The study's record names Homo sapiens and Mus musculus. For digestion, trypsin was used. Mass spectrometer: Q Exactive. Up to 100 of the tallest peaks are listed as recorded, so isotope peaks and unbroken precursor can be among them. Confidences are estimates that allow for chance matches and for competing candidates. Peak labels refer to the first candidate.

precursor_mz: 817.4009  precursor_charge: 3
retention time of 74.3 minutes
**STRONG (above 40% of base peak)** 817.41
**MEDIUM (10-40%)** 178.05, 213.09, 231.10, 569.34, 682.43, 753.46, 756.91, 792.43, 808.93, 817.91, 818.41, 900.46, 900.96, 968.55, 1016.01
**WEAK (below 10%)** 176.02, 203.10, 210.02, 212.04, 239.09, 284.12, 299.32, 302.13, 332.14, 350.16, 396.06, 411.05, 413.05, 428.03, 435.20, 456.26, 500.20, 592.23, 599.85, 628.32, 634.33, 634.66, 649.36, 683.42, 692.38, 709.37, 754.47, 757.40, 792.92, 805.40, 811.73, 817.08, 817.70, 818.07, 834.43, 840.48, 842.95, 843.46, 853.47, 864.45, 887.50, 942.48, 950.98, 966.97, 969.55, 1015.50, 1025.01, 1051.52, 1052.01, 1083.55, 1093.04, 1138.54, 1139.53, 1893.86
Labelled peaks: y(2)-H2O = 231.10 | y(3)-H2O = 332.14 | y(3) = 350.16 | b(4) = 456.26 | b(5) = 569.34 | b(6) = 682.43 | b(6) 13C = 683.42 | b(13)^2 = 692.38 | b(7) = 753.46 | b(7) 13C = 754.47 | b(14)^2 = 756.91 | b(14)^2 13C = 757.40 | b(15)^2 = 792.43 | prec-NH3^3 = 811.73 | prec^3 = 817.41 | b(16)-NH3^2 = 834.43 | b(8) = 840.48 | b(16)^2 = 842.95 | b(16)^2 13C = 843.46 | b(17)^2 = 900.46 | b(17)^2 13C = 900.96 | b(18)-NH3^2 = 942.48 | b(18)^2 = 950.98 | b(9) = 968.55 | b(9) 13C = 969.55 | b(19)^2 = 1015.50 | b(19)^2 13C = 1016.01 | b(21)-NH3^2 = 1093.04
Top hit: AREVLLASQKTDAEATDTEATET (confidence 0.99)
Elemental formula: C100H168N28O43
Error: -0.5 ppm
Matched intensity: 55%
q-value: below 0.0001
Organism: Homo sapiens
Residues whose order the peaks leave open: A1-V4, K10-A13, T21-T23